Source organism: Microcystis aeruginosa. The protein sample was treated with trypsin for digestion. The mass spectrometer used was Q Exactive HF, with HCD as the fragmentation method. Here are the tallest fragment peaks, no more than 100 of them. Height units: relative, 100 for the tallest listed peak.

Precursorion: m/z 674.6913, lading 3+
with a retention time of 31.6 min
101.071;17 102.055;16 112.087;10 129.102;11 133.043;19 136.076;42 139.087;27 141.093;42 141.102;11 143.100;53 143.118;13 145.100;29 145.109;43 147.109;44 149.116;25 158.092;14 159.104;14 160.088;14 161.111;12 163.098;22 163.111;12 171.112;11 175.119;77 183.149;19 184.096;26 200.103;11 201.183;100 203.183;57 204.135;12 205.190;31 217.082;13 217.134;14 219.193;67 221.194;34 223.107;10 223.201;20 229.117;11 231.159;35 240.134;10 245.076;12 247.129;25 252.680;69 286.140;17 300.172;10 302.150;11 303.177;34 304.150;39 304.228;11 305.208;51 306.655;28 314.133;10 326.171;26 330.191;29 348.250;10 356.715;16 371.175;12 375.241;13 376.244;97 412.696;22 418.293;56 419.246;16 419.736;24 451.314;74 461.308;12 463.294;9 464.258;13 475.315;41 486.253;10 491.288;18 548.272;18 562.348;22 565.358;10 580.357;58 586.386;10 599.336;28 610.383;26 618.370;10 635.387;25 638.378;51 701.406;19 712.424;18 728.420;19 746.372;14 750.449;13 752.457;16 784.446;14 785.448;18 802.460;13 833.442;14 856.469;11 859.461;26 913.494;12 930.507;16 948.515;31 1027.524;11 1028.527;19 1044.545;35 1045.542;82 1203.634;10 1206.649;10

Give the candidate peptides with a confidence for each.
[iTRAQ8plex]-LGYFQDEDGIEK[iTRAQ8plex]
P(correct): 99%
Other possibilities: none

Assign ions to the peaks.
- y1+, 451.314
- y2+, 580.357
- b1+, 418.293
- b2+, 475.315
- b3+, 638.378
- b4+, 785.448
- b5+, 913.494
- b6+, 1028.527
- y2-H2O+, 562.348
- a3+, 610.383
- imm Q, 101.071
- imm E, 102.055
- imm Y, 136.076
- tag ion, 305.208

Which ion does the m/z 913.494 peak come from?
Peak at m/z 913.494, assigned b5+: the first 5 residues (LGYFQ), charge 1+.

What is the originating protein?
Type IV pilus assembly protein (pilM, B0JRP3), residues 133 to 144.